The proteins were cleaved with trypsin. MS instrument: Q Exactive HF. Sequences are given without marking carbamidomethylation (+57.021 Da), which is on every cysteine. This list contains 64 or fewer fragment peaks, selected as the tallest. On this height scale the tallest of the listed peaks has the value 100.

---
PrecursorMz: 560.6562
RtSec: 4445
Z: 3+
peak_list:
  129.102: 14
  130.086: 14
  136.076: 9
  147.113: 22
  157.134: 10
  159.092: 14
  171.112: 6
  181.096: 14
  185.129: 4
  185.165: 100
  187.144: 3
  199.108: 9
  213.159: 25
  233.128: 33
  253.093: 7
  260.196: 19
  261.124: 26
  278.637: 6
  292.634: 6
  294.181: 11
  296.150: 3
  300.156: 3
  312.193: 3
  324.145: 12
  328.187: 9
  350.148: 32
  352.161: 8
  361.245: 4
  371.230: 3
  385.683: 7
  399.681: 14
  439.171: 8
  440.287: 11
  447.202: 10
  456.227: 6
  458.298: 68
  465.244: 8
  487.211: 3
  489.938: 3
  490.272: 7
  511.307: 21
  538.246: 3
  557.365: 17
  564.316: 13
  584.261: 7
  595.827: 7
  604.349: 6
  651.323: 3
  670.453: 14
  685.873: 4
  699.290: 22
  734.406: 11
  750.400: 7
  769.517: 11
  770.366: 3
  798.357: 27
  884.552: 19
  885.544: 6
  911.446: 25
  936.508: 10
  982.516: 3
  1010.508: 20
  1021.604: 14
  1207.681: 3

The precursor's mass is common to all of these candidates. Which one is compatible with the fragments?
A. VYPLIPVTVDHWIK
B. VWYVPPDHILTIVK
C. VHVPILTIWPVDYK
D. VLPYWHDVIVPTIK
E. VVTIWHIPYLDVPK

D fits best. Matching the b and y ions to the spectrum gives 4 for A, 1 for B, 1 for C, 18 for D and 2 for E.

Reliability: 99%
Labelled peaks: y1-H2O 129.10; y1-NH3 130.09; immonium Y 136.08; y1 147.11; immonium W 159.09; internal PT-CO 171.11; internal PT-H2O 181.10; a2 185.17; internal PT 199.11; b2 213.16; internal PY-CO 233.13; internal HD 253.09; y2 260.20; internal PY 261.12; internal PTI-H2O 294.18; internal WH-CO 296.15; internal PTI 312.19; internal WH 324.15; internal DVI 328.19; internal YW 350.15; internal HDV 352.16; y3 361.25; internal WHD 439.17; y4-H2O 440.29; internal PYW 447.20; b7 2+ 456.23; y4 458.30; internal HDVI 465.24; internal YWH 487.21; y12 3+ 489.94; y9 2+ 511.31; y5 557.37; internal PYWH 584.26; y10-NH3 2+ 595.83; y10 2+ 604.35; y6 670.45; y11 2+ 685.87; internal PYWHD 699.29; y12 2+ 734.41; y7 769.52; internal PYWHDV 798.36; y8 884.55; b7 911.45; a8 982.52; b8 1010.51; y9 1021.60; y10 1207.68